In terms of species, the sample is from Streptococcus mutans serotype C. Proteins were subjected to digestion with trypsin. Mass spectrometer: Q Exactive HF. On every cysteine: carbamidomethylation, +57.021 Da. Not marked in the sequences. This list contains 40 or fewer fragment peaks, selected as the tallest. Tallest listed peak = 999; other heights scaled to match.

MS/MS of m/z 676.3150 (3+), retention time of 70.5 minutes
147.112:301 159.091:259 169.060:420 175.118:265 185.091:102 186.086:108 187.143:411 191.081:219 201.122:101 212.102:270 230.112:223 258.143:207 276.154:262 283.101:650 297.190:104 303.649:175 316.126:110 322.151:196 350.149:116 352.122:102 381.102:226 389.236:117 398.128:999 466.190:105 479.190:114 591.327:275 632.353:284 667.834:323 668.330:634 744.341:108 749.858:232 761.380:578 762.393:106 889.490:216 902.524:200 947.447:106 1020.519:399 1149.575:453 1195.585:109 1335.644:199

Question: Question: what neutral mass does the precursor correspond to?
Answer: 2025.923 Da. Working: subtract the proton mass 1.00728 from the m/z, then multiply by 3.

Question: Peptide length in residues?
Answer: 17 residues long.

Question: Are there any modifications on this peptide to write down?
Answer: No reportable modification.

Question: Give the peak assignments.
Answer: 147.112 y1 | 276.154 y2 | 389.236 y3 | 632.353 y6 | 889.490 y8 | 1020.519 y9 | 1149.575 y10 | 1335.644 y11 | 668.330 y11++ | 749.858 y12++ | 258.143 y2-H2O | 169.060 b2-H2O | 283.101 b3-H2O | 398.128 b4-H2O | 316.126 int. WE | 322.151 int. YW-CO | 350.149 int. YW | 479.190 int. YWE | 159.091 imm W

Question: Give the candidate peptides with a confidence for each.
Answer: EGNDLYWEMKESGVIEK
Confidence: probable

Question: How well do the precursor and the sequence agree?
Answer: That is an error of -6.0 ppm, since the calculated m/z is 676.3191.

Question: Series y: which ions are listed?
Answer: y1, y2, y3, y6, y8, y9, y10, y11 and y12.

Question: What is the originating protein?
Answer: ATP synthase subunit beta (atpD, P95789), residues 191 to 207.